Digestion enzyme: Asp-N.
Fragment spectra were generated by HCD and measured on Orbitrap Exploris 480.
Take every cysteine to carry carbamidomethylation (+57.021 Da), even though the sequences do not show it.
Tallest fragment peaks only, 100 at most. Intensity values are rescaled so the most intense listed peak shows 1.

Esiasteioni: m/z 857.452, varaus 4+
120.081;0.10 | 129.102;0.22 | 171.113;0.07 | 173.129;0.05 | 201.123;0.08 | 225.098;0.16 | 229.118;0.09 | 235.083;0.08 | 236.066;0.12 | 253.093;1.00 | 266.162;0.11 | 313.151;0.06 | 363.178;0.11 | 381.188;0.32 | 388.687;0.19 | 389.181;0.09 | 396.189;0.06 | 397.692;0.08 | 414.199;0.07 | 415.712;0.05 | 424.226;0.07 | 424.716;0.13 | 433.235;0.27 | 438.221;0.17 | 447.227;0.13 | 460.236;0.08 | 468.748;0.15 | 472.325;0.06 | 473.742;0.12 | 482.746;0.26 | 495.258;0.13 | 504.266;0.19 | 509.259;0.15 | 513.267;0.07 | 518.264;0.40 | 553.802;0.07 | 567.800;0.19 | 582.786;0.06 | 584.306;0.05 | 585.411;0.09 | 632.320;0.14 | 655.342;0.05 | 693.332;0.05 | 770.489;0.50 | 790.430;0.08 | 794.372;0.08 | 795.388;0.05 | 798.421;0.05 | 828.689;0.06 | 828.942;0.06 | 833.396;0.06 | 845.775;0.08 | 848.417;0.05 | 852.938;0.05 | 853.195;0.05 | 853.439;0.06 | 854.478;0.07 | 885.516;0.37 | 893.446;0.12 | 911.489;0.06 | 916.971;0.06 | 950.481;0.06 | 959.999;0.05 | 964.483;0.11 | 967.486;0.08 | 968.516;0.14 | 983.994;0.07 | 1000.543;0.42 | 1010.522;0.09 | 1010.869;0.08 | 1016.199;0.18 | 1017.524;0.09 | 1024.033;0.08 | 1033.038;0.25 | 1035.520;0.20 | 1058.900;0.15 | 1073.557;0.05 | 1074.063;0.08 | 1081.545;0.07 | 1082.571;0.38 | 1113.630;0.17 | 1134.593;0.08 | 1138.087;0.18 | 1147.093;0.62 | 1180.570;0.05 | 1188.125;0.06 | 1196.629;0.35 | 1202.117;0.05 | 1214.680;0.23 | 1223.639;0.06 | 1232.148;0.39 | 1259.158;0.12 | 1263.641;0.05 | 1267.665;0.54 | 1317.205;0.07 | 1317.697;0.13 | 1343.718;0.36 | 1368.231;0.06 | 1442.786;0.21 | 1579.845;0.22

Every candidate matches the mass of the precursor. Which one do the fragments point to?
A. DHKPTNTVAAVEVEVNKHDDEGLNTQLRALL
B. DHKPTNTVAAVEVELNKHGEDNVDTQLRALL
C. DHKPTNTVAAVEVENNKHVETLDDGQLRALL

DHKPTNTVAAVEVENNKHVETLDDGQLRALL, choice C.

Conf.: 90%
Peak annotations: y(4) = 472.33 | y(5) = 585.41 | y(7) = 770.49 | y(8) = 885.52 | y(9) = 1000.54 | y(10) = 1113.63 | y(11) = 1214.68 | y(12) = 1343.72 | y(13) = 1442.79 | y(14) = 1579.85 | y(14)^2 = 790.43 | y(15)^2 = 854.48 | y(16)^2 = 911.49 | y(17)^2 = 968.52 | y(18)^2 = 1033.04 | y(19)^2 = 1082.57 | y(20)^2 = 1147.09 | y(21)^2 = 1196.63 | y(22)^2 = 1232.15 | y(23)^2 = 1267.67 | y(24)^2 = 1317.21 | y(28)^3 = 1016.20 | y(29)^3 = 1058.90 | y(30)^4 = 828.69 | b(2) = 253.09 | b(3) = 381.19 | b(6) = 693.33 | b(7)^2 = 397.69 | b(8) = 893.45 | b(8)^2 = 447.23 | b(9) = 964.48 | b(9)^2 = 482.75 | b(10) = 1035.52 | b(10)^2 = 518.26 | b(11) = 1134.59 | b(11)^2 = 567.80 | b(12) = 1263.64 | b(12)^2 = 632.32 | y(17)-NH3^2 = 960.00 | y(18)-H2O^2 = 1024.03 | y(19)-H2O^2 = 1073.56 | y(19)-NH3^2 = 1074.06 | y(20)-H2O^2 = 1138.09 | y(21)-NH3^2 = 1188.13 | y(22)-NH3^2 = 1223.64 | y(23)-NH3^2 = 1259.16 | b(2)-H2O = 235.08 | b(3)-H2O = 363.18 | b(4)-H2O = 460.24 | b(7)-H2O^2 = 388.69 | b(7)-NH3^2 = 389.18 | b(8)-H2O^2 = 438.22 | b(9)-H2O^2 = 473.74 | b(10)-H2O^2 = 509.26 | b(18)-H2O^2 = 983.99 | a(2) = 225.10 | prec-H2O^4 = 852.94 | prec-NH3^4 = 853.20 | internal VA = 171.11 | internal TV-CO = 173.13 | internal TV = 201.12 | internal VE = 229.12 | internal HK = 266.16 | internal PTN = 313.15 | internal PTNT = 414.20 | internal PTNTV = 513.27 | internal PTNTVA = 584.31 | y(30)^4+i = 828.94 | prec-NH3^4+i = 853.44 | y(24)^2+i = 1317.70